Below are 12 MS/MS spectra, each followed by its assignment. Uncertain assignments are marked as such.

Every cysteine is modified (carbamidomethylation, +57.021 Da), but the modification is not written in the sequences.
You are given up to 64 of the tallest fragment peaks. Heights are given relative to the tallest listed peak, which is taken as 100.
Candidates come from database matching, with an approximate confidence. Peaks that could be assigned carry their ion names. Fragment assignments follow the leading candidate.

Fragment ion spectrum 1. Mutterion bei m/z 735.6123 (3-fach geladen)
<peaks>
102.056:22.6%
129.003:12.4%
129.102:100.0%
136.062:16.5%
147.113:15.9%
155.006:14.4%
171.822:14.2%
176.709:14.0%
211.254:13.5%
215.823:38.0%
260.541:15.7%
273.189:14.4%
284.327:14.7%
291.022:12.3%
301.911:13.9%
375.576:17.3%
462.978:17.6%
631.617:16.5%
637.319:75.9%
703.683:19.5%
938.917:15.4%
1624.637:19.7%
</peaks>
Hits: unassigned

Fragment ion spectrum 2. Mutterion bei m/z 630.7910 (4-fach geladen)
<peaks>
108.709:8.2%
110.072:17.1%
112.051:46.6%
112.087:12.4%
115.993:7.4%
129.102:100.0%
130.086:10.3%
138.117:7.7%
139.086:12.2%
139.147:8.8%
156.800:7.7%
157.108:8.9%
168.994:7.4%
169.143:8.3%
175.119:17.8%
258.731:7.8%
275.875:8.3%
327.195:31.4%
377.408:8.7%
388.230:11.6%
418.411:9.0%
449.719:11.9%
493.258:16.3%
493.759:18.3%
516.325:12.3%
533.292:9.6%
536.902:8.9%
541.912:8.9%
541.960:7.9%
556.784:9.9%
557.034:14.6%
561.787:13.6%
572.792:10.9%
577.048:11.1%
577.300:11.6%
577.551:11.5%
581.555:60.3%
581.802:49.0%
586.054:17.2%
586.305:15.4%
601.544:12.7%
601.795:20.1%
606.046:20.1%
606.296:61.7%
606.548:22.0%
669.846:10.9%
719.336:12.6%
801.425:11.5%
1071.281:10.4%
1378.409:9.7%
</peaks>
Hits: unassigned

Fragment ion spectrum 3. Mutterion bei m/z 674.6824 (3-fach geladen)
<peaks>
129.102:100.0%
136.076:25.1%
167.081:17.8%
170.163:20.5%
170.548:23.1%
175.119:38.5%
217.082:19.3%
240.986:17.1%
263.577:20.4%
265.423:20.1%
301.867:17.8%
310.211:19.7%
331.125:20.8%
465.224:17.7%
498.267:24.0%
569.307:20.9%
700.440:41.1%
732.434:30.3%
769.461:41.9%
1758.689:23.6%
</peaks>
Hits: not identified

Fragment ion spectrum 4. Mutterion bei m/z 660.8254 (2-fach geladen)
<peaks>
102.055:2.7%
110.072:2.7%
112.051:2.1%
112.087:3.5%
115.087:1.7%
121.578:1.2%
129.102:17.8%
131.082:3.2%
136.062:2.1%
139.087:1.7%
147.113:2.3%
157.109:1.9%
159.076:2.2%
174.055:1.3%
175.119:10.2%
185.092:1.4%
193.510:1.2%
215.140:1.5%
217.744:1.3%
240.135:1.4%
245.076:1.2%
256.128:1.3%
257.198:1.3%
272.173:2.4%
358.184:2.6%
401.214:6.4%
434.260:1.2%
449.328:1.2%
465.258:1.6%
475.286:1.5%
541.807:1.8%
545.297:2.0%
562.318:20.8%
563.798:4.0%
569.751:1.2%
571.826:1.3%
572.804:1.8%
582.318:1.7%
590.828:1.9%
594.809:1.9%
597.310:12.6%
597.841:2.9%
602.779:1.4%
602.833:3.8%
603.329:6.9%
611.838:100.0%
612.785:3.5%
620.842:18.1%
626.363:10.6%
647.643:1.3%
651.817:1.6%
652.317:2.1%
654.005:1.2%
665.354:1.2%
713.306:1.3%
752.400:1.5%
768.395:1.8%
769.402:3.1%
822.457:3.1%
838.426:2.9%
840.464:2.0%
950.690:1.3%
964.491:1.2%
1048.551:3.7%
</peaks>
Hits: not identified

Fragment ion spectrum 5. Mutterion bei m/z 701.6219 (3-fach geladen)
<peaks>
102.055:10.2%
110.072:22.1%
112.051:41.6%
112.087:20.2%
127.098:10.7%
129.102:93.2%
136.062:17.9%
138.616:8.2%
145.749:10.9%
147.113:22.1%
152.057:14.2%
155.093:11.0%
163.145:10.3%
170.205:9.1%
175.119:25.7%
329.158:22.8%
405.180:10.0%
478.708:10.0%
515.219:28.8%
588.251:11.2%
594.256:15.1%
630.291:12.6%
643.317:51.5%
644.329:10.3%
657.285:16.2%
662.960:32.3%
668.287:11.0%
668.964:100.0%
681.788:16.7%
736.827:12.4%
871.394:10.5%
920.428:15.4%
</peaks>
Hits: unknown

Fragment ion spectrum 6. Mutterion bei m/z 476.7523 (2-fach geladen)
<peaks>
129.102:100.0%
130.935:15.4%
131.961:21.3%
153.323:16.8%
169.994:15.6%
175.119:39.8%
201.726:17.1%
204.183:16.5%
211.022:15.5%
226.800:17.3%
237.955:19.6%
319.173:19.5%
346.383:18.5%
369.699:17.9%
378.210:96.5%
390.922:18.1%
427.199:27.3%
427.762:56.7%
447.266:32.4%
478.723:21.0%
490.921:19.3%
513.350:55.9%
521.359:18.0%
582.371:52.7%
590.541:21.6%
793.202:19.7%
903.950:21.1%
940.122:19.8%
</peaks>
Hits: no peptide assigned

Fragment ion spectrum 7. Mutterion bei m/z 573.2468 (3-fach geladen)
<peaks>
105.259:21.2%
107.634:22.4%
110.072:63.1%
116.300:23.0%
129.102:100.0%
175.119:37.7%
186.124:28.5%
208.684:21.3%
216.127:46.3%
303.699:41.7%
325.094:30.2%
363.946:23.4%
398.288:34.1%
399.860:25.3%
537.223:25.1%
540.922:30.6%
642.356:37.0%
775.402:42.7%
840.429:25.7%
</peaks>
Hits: no confident match

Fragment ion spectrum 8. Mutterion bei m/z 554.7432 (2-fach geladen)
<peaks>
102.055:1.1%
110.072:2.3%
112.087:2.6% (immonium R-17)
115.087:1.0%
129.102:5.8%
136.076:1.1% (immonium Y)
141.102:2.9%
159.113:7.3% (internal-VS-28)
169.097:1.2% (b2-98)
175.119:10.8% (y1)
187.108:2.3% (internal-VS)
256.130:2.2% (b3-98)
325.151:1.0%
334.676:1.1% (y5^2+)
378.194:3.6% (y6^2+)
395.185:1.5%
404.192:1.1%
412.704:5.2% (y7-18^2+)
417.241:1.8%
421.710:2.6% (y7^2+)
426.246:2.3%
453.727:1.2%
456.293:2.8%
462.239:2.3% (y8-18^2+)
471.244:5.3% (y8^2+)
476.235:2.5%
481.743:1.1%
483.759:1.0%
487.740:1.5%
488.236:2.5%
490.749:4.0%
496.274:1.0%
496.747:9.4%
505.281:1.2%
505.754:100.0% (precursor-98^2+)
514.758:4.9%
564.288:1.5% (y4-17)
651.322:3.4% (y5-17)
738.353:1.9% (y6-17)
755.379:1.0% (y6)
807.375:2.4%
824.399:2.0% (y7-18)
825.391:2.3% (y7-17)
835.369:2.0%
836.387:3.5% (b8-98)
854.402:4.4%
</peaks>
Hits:
- S(+79.97)VSSSSYRR (confidence 70%)
- SVS(+79.97)SSSYRR (confidence 30%)
Localization is not certain.
Protein match: Vimentin (VIM, P08670)

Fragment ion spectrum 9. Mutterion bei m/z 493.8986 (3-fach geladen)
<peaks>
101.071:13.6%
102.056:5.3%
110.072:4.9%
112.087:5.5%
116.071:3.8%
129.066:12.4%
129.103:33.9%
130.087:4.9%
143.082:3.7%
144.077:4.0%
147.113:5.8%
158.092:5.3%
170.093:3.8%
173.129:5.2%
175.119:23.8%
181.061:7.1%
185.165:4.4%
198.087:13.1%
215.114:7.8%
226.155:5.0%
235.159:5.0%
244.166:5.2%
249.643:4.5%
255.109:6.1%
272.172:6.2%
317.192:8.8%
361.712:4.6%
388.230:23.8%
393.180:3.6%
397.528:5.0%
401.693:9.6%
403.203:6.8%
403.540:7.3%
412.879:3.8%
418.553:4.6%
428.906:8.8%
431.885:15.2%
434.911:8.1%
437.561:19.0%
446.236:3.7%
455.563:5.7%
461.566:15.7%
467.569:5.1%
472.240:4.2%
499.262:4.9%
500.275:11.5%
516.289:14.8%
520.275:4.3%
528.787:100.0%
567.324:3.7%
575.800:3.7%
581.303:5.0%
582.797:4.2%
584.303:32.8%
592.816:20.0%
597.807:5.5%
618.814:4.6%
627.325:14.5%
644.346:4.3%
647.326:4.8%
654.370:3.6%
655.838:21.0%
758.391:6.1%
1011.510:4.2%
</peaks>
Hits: unassigned

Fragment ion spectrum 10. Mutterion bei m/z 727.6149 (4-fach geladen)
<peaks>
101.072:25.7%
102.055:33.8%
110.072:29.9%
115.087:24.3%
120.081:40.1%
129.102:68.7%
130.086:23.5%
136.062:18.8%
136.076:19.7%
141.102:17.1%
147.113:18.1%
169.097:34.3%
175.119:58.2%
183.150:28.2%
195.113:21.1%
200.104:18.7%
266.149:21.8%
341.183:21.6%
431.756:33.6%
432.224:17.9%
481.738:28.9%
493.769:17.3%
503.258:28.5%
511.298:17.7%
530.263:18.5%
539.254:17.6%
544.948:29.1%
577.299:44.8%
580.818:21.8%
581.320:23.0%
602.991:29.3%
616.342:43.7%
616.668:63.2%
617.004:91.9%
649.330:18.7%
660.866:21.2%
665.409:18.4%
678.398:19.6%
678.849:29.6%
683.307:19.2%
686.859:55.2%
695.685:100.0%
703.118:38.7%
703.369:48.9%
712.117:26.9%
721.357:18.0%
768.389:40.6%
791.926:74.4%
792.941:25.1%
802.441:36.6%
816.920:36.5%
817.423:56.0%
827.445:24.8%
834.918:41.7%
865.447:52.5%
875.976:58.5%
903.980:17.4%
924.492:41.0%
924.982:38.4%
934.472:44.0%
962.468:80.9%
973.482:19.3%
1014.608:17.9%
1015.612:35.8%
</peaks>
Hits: unidentified

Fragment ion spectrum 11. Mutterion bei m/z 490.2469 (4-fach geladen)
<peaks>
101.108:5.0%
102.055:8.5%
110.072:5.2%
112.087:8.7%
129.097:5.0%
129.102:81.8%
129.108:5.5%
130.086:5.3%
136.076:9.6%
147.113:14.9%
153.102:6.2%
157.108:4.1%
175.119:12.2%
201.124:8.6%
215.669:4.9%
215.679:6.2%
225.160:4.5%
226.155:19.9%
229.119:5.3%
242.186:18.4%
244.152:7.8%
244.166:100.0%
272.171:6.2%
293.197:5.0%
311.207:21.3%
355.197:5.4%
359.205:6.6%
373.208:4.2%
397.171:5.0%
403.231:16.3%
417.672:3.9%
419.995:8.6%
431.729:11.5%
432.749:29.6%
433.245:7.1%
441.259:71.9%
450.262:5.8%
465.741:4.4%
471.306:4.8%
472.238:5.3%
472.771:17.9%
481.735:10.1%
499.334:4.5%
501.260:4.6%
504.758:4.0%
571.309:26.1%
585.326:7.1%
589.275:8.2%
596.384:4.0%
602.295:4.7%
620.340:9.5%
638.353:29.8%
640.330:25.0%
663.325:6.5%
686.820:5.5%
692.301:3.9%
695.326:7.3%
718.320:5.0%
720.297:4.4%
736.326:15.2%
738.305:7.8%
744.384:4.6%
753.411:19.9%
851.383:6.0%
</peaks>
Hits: no confident match

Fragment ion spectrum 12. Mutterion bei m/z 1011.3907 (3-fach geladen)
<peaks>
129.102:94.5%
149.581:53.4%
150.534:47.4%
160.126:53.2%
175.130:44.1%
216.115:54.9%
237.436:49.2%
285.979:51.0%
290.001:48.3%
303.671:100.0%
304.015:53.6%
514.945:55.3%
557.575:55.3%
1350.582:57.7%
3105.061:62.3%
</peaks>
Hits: unknown

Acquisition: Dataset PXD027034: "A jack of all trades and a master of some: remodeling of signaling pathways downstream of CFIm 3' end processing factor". This sample is of Homo sapiens origin. The data come from Q Exactive HF.